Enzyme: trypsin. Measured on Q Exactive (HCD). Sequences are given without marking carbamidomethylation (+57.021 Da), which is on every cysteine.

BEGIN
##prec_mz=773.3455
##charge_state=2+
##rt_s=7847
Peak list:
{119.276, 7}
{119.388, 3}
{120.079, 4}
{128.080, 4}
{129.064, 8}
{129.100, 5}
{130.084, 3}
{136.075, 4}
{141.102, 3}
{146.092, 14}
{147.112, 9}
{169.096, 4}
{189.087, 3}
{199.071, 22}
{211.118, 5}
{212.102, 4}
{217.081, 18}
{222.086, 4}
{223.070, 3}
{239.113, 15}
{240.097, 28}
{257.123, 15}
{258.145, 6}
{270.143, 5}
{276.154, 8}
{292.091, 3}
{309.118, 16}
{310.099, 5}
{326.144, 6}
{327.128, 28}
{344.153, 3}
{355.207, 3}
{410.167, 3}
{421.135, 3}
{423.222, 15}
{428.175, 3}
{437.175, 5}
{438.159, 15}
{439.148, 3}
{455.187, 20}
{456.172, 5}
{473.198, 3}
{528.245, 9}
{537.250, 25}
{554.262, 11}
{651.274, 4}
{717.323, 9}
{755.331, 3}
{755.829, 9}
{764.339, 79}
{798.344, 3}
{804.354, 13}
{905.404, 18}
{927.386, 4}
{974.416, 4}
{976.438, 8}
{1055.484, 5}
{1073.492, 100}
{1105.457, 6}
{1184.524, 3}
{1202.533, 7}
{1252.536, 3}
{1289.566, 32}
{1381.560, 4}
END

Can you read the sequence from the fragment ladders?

The precursor ion (m/z 773.3455, charge 2+) has a neutral mass of 1544.676 Da.

y series (read from the C-terminus; start 19.018, water plus a proton):
y1 147.112: +128.094 = K
y2 276.154: +129.042 = E
y3 423.222: +147.068 = F
y4 554.262: +131.040 = M
y5 717.323: +163.061 = Y
y6 804.354: +87.031 = S
y7 905.404: +101.050 = T
y8 976.438: +71.034 = A
y9 1073.492: +97.054 = P
y10 1202.533: +129.041 = E
y11 1289.566: +87.033 = S
How far from the last y ion to MH+? 256.12 = perhaps Q + Q

b-ion ladder, read starting at the N-terminus, from a single proton (1.007):
b2 257.123: +256.116 = perhaps Q + Q
b3 344.153: +87.030 = S
b4 473.198: +129.045 = E

So far the sequence reads <gap 256.116>SEPATSYMFEK, with masses in place of the unread parts.

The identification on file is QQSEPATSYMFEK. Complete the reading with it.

QQ accounts for the 256.116 gap (calc. 256.117).
Total: 1544.682 Da calculated, 1544.676 Da from the precursor.

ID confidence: 99%
Assigned peaks:
ion	m/z
imm F	120.079
y1-H2O	129.100
y1-NH3	130.084
imm Y	136.075
int(PA-CO)	141.102
y1	147.112
int(PA)	169.096
int(TS)	189.087
int(SE-H2O)	199.071
int(SE)	217.081
b2-H2O	239.113
b2-NH3	240.097
b2	257.123
y2-H2O	258.145
int(PAT)	270.143
y2	276.154
b3-H2O	326.144
b3-NH3	327.128
b3	344.153
y3	423.222
b4-H2O	455.187
b4-NH3	456.172
b4	473.198
y9-H2O 2+	528.245
y9 2+	537.250
y4	554.262
int(PATSYM)	651.274
y5	717.323
parent-H2O 2+	764.339
y6	804.354
y7	905.404
b9-H2O	974.416
y8	976.438
y9-H2O	1055.484
y9	1073.492
b10-H2O	1105.457
y10-H2O	1184.524
y10	1202.533
y11	1289.566
b12-H2O	1381.560